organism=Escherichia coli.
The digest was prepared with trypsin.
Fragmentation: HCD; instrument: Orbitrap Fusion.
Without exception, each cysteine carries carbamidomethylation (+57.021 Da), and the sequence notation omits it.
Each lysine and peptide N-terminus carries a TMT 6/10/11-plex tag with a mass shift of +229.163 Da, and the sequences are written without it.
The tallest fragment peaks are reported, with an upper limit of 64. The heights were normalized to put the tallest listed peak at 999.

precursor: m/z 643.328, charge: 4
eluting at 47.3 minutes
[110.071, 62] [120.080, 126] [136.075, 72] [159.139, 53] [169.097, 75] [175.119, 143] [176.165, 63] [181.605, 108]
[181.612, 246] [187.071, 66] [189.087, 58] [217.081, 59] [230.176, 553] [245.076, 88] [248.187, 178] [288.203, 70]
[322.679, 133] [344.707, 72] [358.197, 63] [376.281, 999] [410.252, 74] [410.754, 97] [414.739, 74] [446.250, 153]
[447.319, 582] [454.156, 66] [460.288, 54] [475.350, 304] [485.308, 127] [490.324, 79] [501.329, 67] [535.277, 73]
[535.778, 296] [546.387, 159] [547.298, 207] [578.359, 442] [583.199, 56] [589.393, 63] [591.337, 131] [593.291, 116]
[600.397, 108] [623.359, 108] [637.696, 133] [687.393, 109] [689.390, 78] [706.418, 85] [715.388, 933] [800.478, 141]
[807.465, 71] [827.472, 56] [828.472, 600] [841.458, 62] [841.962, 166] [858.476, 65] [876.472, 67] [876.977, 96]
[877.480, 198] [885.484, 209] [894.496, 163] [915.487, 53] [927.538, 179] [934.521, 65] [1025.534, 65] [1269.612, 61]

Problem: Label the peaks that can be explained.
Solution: y1 = 376.28, y2 = 447.32, y3 = 578.36, y4 = 706.42, y5 = 807.47, y6 = 894.50, y7 = 1025.53, y9 = 1269.61, b2 = 446.25, b3 = 547.30, b5 = 715.39, b6 = 828.47, b7 = 927.54, y4-NH3 = 689.39, y6-NH3 = 877.48, a5 = 687.39, a6 = 800.48, internal-PA = 169.10, internal-DA = 187.07, internal-ST = 189.09

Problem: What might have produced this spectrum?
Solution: TDTPAIVSTDADEMSTQMAK, secure, 99%